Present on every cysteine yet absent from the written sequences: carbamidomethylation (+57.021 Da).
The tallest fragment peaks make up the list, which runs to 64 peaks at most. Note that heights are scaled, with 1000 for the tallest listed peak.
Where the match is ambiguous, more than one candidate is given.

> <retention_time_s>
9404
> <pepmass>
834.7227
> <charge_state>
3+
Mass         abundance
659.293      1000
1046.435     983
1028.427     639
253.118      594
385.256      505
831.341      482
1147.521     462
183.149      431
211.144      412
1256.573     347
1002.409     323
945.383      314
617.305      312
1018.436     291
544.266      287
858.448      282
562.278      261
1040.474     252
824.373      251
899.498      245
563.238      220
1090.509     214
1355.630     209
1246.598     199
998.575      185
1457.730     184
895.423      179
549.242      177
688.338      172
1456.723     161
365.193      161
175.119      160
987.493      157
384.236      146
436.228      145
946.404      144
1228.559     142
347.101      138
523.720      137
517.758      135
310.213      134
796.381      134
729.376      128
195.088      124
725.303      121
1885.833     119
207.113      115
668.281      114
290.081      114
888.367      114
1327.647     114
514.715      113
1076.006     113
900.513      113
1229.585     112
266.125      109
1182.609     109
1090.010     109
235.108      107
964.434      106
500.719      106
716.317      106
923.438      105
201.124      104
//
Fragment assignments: int. PL-CO 183.149 | int. HG 195.088 | int. PL 211.144 | y2-H2O 235.108 | y2 253.118 | int. AHG 266.125 | int. CE 290.081 | int. PLV 310.213 | int. CEG 347.101 | int. AHGV 365.193 | b4 384.236 | b11-H2O++ 514.715 | b11++ 523.720 | b5 544.266 | b12-H2O++ 563.238 | y6 617.305 | b6 659.293 | y7 688.338 | b7 716.317 | b8 831.341 | y9 858.448 | b9 888.367 | b10 945.383 | y10 987.493 | a11 1018.436 | b11-H2O 1028.427 | b21++ 1040.474 | b11 1046.435 | b22++ 1090.010 | b22++ isotope 1090.509 | y11 1147.521 | y12 1246.598 | b13 1256.573 | a14 1327.647 | b14 1355.630 | y14 1456.723 | y14 isotope 1457.730 | b19 1885.833
Rank 1: RGGICN[Deamidated]GDGGTPLVCEGLAHGVASF, 99%
Mods: deamidation on N6
Molecular formula: C104H164N32O36S2
Theoretical neutral mass: 2501.1427 Da
Error: +1.4 ppm
Bonds covered: 17 of 24
Protein match: Azurocidin (AZU1, P20160)
Position in protein: 193-217
Species: Homo sapiens
Neutral mass: 2501.146 Da
Order not fixed by the main ion series: R1-I4, P12-L13, G17-L18, H20-G21, S24-F25

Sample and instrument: Organism(s): Homo sapiens. Fragmentation | HCD.